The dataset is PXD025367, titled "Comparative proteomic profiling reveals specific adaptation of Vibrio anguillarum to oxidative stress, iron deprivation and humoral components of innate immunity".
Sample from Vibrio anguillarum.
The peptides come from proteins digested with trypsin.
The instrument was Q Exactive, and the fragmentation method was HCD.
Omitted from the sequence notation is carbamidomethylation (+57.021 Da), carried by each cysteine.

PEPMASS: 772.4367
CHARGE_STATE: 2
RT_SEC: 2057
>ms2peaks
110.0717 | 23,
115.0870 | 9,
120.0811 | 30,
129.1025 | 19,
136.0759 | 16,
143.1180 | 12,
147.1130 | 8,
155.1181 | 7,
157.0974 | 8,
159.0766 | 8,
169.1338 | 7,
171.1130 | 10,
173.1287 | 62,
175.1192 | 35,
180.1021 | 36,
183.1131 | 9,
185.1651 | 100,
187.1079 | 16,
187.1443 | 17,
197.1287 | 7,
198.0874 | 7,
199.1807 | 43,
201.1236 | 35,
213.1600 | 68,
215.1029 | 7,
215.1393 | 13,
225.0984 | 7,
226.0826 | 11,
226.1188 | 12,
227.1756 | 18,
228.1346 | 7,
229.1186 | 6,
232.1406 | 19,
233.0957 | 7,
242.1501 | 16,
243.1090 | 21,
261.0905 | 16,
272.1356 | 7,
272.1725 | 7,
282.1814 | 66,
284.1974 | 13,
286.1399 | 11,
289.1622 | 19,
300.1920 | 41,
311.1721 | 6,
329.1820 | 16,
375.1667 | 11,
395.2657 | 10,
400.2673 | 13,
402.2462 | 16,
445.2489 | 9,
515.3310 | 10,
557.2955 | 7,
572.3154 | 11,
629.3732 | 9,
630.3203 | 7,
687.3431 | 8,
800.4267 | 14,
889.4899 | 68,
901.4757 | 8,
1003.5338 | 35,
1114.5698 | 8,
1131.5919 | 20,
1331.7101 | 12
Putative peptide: IVSIQNPYNLLNR
Match confidence: confident
Modifications: none; Elemental formula: C69H114N20O20; Mass error: +4.5 ppm; Bond coverage: 10 of 12; Observed mass: 1542.859 Da; Residues the ladder does not order: I1-V2, P7-Y8
Ions assigned: 136.0759 (imm. Y); 173.1287 (int. SI-CO); 175.1192 (y(1)); 183.1131 (int. SI-H2O); 185.1651 (a(2)); 187.1079 (int. VS); 201.1236 (int. SI); 213.1600 (b(2)); 228.1346 (int. NL); 242.1501 (int. IQ); 243.1090 (int. QN); 272.1356 (y(2)-NH3); 282.1814 (b(3)-H2O); 289.1622 (y(2)); 300.1920 (b(3)); 311.1721 (int. SIQ-H2O); 329.1820 (int. SIQ); 375.1667 (int. NPY); 395.2657 (b(4)-H2O); 402.2462 (y(3)); 445.2489 (y(7)²⁺); 515.3310 (y(4)); 629.3732 (y(5)); 889.4899 (y(7)); 1003.5338 (y(8)); 1114.5698 (y(9)-NH3); 1131.5919 (y(9)); 1331.7101 (y(11))
Likely also present: IIGIDLGTTNSCVAVLDGDKPR/3 at m/z 772.08, with 227.1756 (b(2)); 272.1725 (y(2)); 284.1974 (b(3)); 400.2673 (y(3)); 572.3154 (y(5)); 687.3431 (y(6)); 800.4267 (y(7))